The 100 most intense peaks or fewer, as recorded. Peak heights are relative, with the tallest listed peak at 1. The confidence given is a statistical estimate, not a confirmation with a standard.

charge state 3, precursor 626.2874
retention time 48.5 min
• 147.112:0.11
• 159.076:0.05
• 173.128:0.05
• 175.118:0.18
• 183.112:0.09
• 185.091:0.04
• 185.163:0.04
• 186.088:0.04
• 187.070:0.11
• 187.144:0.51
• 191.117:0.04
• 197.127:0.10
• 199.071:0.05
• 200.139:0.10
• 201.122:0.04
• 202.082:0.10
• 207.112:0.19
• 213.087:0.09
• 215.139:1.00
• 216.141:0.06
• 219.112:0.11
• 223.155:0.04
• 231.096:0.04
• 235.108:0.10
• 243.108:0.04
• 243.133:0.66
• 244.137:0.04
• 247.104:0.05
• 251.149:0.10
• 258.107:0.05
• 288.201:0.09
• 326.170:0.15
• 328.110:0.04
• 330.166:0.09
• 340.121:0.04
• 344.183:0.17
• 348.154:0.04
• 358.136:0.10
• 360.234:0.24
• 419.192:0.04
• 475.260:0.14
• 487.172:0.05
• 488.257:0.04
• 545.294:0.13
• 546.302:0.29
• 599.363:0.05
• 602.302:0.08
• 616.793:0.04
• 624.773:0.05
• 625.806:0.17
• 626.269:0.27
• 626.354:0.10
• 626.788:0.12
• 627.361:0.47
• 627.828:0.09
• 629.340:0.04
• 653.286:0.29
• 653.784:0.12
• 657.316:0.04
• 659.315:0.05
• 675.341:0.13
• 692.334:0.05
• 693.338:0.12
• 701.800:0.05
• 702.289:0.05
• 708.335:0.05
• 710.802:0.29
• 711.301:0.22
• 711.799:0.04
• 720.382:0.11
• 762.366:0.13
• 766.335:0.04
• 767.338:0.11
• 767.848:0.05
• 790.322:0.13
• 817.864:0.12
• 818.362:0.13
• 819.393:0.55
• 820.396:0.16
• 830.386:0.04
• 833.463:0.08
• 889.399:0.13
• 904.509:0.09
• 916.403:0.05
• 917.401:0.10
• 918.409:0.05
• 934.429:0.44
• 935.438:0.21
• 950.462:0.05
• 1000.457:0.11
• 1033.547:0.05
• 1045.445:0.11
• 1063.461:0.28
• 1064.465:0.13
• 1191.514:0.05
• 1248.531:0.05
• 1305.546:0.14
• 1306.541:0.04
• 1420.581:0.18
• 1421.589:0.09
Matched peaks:
mz,ion
147.112,y1 +K
360.234,y3 +RG
475.260,y4 +D
546.302,y5 +A
675.341,y6 +E
762.366,y7 +S
819.393,y8 +G
934.429,y9 +D
1063.461,y10 +E
1191.514,y11 +Q
1248.531,y12 +G
1305.546,y13 +G
653.286,y13++
1420.581,y14 +D
710.802,y14++
767.338,y15++ +L
817.864,y16++ +T
243.133,b2 +LE
344.183,b3 +T
916.403,y9-H2O
917.401,y9-NH3
1045.445,y10-H2O
701.800,y14-H2O++
702.289,y14-NH3++
326.170,b3-H2O
215.139,a2
159.076,internal AD-CO
186.088,internal GQ
187.070,internal AD
213.087,internal ET-H2O
231.096,internal ET
243.108,internal GGQ
258.107,internal QE
330.166,internal TLD
358.136,internal DGGQ
216.141,a2 M+1
244.137,b2 M+1
653.784,y13++ M+1
711.301,y14++ M+1
711.799,y14++ M+2
818.362,y16++ M+1
820.396,y8 M+1
918.409,y9-NH3 M+1
935.438,y9 M+1
1064.465,y10 M+1
1306.541,y13 M+1
1421.589,y14 M+1
Proposed peptides: {"LETLDGGQEDGSEADRGK": 0.99}
Modifications: none | Formula: C74H121N23O34 | Calculated mass: 1875.8446 Da | Error: -2.3 ppm | Matched intensity: 61% | Measured neutral mass: 1875.840 Da | Order taken from the database: L1-E2, R16-G17

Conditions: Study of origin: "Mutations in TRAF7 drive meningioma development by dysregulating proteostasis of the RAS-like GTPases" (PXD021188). Sample organism: Homo sapiens. Protease used: trypsin. Measured on Q Exactive HF.